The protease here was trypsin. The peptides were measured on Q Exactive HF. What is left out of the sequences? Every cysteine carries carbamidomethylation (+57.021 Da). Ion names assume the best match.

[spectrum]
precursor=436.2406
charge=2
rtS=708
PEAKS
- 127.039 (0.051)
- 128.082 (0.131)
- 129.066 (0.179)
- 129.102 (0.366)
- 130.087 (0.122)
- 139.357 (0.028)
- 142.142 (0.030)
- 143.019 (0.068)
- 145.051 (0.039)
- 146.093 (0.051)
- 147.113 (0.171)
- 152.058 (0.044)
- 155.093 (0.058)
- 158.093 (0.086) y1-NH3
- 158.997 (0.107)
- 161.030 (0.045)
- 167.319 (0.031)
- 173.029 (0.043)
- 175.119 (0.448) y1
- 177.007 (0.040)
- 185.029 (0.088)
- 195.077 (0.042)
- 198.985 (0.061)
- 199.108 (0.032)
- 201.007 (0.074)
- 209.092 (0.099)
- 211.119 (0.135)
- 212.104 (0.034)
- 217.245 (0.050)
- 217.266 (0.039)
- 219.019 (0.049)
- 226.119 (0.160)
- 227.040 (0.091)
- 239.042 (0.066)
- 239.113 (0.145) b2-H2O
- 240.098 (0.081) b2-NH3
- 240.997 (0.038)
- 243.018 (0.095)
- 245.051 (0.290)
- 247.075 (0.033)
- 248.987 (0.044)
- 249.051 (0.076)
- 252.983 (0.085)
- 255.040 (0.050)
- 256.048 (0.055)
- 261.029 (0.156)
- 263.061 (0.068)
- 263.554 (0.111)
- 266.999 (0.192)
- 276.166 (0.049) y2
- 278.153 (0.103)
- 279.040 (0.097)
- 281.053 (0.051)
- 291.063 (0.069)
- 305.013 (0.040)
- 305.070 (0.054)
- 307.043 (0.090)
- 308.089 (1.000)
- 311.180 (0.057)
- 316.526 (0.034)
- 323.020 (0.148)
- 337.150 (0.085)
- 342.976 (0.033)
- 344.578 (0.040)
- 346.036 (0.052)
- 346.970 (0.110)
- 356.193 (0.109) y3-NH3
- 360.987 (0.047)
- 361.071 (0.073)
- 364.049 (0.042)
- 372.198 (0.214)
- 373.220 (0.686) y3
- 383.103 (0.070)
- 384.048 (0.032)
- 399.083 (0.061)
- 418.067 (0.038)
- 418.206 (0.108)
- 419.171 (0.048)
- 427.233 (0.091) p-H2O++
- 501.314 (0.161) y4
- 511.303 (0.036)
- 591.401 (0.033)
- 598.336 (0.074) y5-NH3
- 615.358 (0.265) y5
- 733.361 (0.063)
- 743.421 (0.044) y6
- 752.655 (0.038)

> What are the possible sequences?
1. QQNKPTR | confident, 99%